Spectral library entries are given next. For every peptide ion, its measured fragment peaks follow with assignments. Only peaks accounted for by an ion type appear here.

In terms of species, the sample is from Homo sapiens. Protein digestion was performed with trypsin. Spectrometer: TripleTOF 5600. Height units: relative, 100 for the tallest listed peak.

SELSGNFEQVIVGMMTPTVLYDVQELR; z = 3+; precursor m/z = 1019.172
1. 217.080 18 "b2"
2. 288.206 14 "y2"
3. 330.170 13 "b3"
4. 417.203 11 "b4"
5. 588.271 10 "b6"
6. 626.375 9 "y5-H2O"
7. 759.401 24 "y6"
8. 846.363 8 "b8-H2O"
9. 922.449 49 "y7"
10. 974.487 11 "y17-NH3^2"
11. 1013.506 9 "prec-NH3^3"
12. 1035.568 40 "y8"
13. 1091.500 30 "b10"
14. 1134.615 16 "y9"
15. 1332.729 100 "y11"
16. 1360.669 20 "b13"
17. 1491.720 8 "b14"
Confidence: 0.99

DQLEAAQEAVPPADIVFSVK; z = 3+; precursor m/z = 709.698
1. 86.097 11 "imm. L/I"
2. 244.090 31 "b2"
3. 329.143 17 "int(AQE)"
4. 357.173 10 "b3"
5. 381.172 38 "int(PPAD)"
6. 486.216 14 "b4"
7. 488.289 13 "y9^2"
8. 536.808 96 "y10^2"
9. 557.250 26 "b5"
10. 611.257 15 "b6-NH3"
11. 628.293 22 "b6"
12. 878.489 20 "y8"
13. 885.395 23 "b8"
14. 956.416 26 "b9"
15. 975.543 34 "y9"
16. 1072.609 100 "y10"
Confidence: 0.99